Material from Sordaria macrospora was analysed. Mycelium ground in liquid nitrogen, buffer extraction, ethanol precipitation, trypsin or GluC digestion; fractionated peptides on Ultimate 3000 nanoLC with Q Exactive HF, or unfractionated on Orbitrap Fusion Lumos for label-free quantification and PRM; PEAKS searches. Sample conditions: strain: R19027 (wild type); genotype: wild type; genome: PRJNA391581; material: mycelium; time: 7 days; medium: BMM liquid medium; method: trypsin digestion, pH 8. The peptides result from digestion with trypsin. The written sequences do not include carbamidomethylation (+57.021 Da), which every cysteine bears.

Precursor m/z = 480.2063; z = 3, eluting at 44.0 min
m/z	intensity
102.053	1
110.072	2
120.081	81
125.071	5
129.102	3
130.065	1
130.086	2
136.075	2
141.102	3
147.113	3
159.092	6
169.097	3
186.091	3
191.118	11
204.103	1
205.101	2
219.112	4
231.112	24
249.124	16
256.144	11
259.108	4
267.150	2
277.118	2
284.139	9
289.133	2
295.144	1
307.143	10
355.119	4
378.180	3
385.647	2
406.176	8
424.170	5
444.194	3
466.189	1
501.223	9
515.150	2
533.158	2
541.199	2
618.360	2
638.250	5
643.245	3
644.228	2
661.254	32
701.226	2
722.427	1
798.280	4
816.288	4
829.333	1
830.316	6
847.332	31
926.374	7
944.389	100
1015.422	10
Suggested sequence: EFFAPWCGHCK, 99%
Modifications: only the fixed ones
Elemental formula: C66H87N17O16S2
Error: +0.9 ppm
Bond coverage: 8 of 10
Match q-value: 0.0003
Organism: Sordaria macrospora
Measured neutral mass: 1437.597 Da
Peptide ends: one end was not made by the enzyme
Order not fixed by the main ion series: E1-F2, G8-H9
Peak labels:
110.072,immonium H
120.081,immonium F
129.102,y1-H2O
130.086,y1-NH3
141.102,int AP-CO
147.113,y1
159.092,immonium W
169.097,int AP
191.118,int FA-CO
219.112,int FA
249.124,a2
256.144,int PW-CO
259.108,b2-H2O
267.150,int FF-CO
277.118,b2
284.139,int PW
289.133,y2-H2O
295.144,int FF
307.143,y2
355.119,int CGH
406.176,b3-H2O
424.170,y6++
501.223,y4
515.150,int CGHC
541.199,int WCGH
638.250,int PWCGH
644.228,y5-NH3
661.254,y5
798.280,int PWCGHC
847.332,y6
944.389,y7
1015.422,y8